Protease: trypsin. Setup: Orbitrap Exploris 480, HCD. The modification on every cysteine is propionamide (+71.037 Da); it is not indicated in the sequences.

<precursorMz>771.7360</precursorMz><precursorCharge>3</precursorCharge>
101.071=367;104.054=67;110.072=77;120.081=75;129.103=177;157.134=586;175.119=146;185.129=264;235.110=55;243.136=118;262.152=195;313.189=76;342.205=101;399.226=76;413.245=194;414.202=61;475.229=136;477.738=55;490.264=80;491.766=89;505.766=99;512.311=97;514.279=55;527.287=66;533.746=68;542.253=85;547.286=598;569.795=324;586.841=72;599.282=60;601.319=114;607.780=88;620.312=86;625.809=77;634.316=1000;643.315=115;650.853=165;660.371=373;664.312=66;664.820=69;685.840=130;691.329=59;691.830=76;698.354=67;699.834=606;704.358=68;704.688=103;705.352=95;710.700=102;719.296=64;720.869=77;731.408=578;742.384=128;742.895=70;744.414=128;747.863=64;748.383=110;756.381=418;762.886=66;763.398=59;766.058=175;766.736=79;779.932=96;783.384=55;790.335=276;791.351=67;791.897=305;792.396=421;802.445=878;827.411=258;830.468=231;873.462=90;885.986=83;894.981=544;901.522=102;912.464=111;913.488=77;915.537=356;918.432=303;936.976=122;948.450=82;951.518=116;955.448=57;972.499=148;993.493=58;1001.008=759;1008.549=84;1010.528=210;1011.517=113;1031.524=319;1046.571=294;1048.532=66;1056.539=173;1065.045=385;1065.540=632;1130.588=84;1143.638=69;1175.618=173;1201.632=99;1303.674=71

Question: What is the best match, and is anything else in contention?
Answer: ALQGAFREHQEMLAALGVESR (0.99)

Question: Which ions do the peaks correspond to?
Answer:
101.07	immonium Q
104.05	immonium M
110.07	immonium H
120.08	immonium F
157.13	a2
175.12	y1
185.13	b2
262.15	y2
313.19	b3
399.23	int LGVE
490.26	y4
505.77	b9++
547.29	y5
569.80	b10++
625.81	b11-NH3++
634.32	b11++
660.37	y6
691.33	b12-NH3++
691.83	b12-NH3++ iso1
699.83	b12++
720.87	y13++
731.41	y7
744.41	b7
747.86	b13-NH3++
756.38	b13++
766.06	p-NH3+++
783.38	b14-NH3++
791.90	b14++
792.40	b14++ iso1
802.45	y8
827.41	b15++
873.46	b8
912.46	b17++
915.54	y9
936.98	y16++
972.50	y17++
993.49	b9-NH3
1001.01	y18++
1010.53	b9
1046.57	y10
1065.05	y19++
1065.54	y19++ iso1
1175.62	y11
1303.67	y12

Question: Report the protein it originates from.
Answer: Pyridoxal 5'-phosphate synthase subunit PdxT (pdxT, A0A1M6LFU8, Desulfofundulus thermosubterraneus), residues 7 to 27.

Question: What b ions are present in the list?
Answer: b2, b3, b7, b8, b9, b10, b11, b12, b13, b14, b15 and b17.

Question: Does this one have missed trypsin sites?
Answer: The peptide has 1, after R7.